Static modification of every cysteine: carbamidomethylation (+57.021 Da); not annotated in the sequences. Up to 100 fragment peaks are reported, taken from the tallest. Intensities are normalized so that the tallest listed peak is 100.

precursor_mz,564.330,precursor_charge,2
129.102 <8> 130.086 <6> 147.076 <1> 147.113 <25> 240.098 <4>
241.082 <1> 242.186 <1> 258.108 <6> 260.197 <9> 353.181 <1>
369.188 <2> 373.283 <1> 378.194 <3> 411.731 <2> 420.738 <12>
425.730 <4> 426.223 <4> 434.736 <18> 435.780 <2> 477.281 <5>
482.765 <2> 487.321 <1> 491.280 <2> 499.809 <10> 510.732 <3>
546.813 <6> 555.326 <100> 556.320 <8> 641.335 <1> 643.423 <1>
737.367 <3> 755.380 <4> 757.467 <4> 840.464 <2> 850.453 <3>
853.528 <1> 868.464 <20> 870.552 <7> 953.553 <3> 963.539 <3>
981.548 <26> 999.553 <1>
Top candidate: EQLNRNLIK [99%]
Modified residues: none | Molecular formula: C48H86N16O15 | Matched intensity: 89% | Bonds covered: 8 of 8 | Precursor neutral mass: 1126.645 Da
Labelled peaks:
mz,ion
555.326,p-H2O++
981.548,b8
147.113,y1
868.464,b7
434.736,b7++
499.809,y8++
260.197,y2
129.102,y1-H2O
870.552,y7
130.086,y1-NH3
258.108,b2
757.467,y6
240.098,b2-H2O
755.380,b6
425.730,b7-H2O++
426.223,b7-NH3++
737.367,b6-H2O
963.539,b8-H2O
850.453,b7-H2O
378.194,b6++
953.553,a8
369.188,b6-H2O++
491.280,b8++
435.780,y7++
840.464,a7
482.765,b8-NH3++
853.528,y7-NH3
643.423,y5
641.335,b5
242.186,y2-H2O
353.181,b3-H2O
373.283,y3
241.082,b2-NH3
487.321,y4

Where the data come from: The sample: run type: standard. How were the ions fragmented? By HCD. The sample consists of synthetic peptides.